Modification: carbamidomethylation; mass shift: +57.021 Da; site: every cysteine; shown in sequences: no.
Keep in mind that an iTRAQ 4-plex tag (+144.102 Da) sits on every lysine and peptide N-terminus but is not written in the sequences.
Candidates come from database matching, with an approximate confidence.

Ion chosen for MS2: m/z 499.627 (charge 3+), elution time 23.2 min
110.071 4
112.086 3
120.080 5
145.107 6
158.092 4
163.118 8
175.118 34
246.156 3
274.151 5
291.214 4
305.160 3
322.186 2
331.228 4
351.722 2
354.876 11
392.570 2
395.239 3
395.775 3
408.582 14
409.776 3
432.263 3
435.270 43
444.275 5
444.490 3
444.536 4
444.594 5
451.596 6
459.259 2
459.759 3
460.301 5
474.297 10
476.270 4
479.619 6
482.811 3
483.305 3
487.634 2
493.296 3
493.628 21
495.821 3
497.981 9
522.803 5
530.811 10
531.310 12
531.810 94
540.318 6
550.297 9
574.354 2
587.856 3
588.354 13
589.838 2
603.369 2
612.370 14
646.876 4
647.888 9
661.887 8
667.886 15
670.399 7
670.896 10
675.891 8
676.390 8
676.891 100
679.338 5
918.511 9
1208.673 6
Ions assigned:
175.118	y1 +R
322.186	y2 +F
435.270	y3 +I
550.297	y4 +D
679.338	y5 +E
476.270	y6++ +K
612.370	y7++ +K
408.582	y7+++
274.151	b1 +E
409.776	b3++ +KK
474.297	b4++ +E
531.810	b5++ +D
588.354	b6++ +I
661.887	b7++ +F
158.092	y1-NH3
305.160	y2-NH3
603.369	y7-H2O++
522.803	b5-H2O++
246.156	a1
493.628	precursor-H2O+++
112.086	immonium R-NH3
120.080	immonium F
145.107	cleaved tag
Match: EKKEDIFR - very high, 99%
Mods: only the fixed ones
Chemical formula: C59[13C]9H113N16[15N]3O18
Calculated mass: 1495.8724 Da
Explained intensity: 49%
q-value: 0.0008
Organism: Homo sapiens
Order not shown by the fragments: none

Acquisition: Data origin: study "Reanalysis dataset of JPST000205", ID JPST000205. Material from Homo sapiens was analysed. Sample details: strain: HCT116; material: cells; health: colorectal cancer; itraq mix: metastatic clone (116, 117) vs non-metastatic parent clone (114, 115). Proteolysis was carried out with trypsin. Spectra from LTQ Orbitrap Velos.